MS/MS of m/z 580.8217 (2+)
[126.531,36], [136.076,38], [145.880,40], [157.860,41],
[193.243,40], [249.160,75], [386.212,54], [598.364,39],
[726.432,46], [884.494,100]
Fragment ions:
m/z 884.494: y8
m/z 249.160: a2
m/z 386.212: y3
m/z 726.432: y6
m/z 598.364: y5
m/z 136.076: Imm-Y
Possible sequences:
1. LYSAQVIPNR | probable
Elemental formula: C52H85N15O15
Explained intensity: 69%
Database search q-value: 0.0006
Protein: DNA-directed RNA polymerase subunit beta (rpoB, A0A4P9C8F8)
Position in protein: 158-167
Taxon: Eubacterium maltosivorans
Measured neutral mass: 1159.629 Da
Order not shown by the fragments: L1-Y2, S3-A4, V6-I7, P8-R10

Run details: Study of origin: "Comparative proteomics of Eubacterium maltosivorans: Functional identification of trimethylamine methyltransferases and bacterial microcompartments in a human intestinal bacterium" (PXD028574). The sample was taken from Eubacterium maltosivorans. Eubacterium maltosivorans, a human gut bacterium, was grown on different quaternary amines (carnitine, choline, betaine) and a further condition to identify proteins such as trimethylamine methyltransferases and bacterial microcompartment proteins involved in their degradation. Each condition was done in two biological replicates and analysed by shotgun proteomics. Recorded for this sample: material: cells; medium: basal medium with 2.5 g/L peptone and 2.5 g/L yeast extract; treatment: carnitine; dose: 20 mM; time: late exponential phase. The digestion used trypsin. Fragment spectra were generated by HCD and measured on Orbitrap Exploris 480.